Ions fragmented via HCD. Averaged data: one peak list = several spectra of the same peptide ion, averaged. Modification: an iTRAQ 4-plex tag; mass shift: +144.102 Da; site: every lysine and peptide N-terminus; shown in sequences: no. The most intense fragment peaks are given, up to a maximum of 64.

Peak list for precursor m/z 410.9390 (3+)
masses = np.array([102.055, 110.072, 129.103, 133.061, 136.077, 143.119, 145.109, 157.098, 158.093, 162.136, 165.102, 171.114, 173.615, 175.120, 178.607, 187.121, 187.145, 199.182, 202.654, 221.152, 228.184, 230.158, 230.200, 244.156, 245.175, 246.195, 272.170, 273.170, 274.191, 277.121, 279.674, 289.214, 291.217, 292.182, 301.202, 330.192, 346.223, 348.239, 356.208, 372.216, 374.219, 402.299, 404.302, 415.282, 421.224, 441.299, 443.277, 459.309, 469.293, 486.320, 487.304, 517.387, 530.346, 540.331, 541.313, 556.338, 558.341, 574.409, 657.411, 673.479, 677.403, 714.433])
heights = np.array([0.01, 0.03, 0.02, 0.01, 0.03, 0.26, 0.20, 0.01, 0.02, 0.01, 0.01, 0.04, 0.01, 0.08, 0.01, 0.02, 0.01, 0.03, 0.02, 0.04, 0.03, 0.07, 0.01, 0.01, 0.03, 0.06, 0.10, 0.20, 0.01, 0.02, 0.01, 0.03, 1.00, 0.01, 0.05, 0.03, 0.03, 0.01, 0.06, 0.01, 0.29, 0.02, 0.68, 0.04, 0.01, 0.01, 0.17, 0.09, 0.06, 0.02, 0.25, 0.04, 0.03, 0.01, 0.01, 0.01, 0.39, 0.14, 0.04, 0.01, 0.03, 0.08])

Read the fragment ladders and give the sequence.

The precursor's neutral mass is 1229.795 Da, given m/z 410.9390 and charge 3+.

Starting from water plus a proton (19.018), the y series reads from the C-terminus:
y1 291.217: +272.199 = K(+144.10)
y2 404.302: +113.085 = L/I
y3 517.387: +113.085 = L/I
y4 574.409: +57.022 = G
y5 673.479: +99.070 = V
Beyond the last y ion, up to the whole peptide (MH+): 557.32 = a gap, left open

b series read N-terminus first; origin at a proton (1.007):
b1 273.170: +272.163 = Q with the terminal +144.10
b2 374.219: +101.049 = T
b3 487.304: +113.085 = L/I
b4 558.341: +71.037 = A
b5 657.411: +99.070 = V
b6 714.433: +57.022 = G
End of the b ladder to MH+ - H2O: 498.36 = a gap, left open

Result: QTIAVGIIK, 1229.795 Da (calculated). The mass differences alone cannot distinguish L from I.

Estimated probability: 0.99
Fragment assignments: 291.217 (y1), 404.302 (y2), 558.341 (b4), 374.219 (b2), 143.119 (int AV-CO), 487.304 (b3), 273.170 (b1), 145.109 (tag ion), 574.409 (y4), 459.309 (a3), 714.433 (b6), 356.208 (b2-H2O), 469.293 (b3-H2O), 171.114 (int AV), 517.387 (y3), 657.411 (b5), 245.175 (a1), 530.346 (a4), 346.223 (a2), 202.654 (y2^2+), 129.103 (int VG-CO), 274.191 (y1-NH3), 540.331 (b4-H2O), 673.479 (y5), 541.313 (b4-NH3), 157.098 (int VG)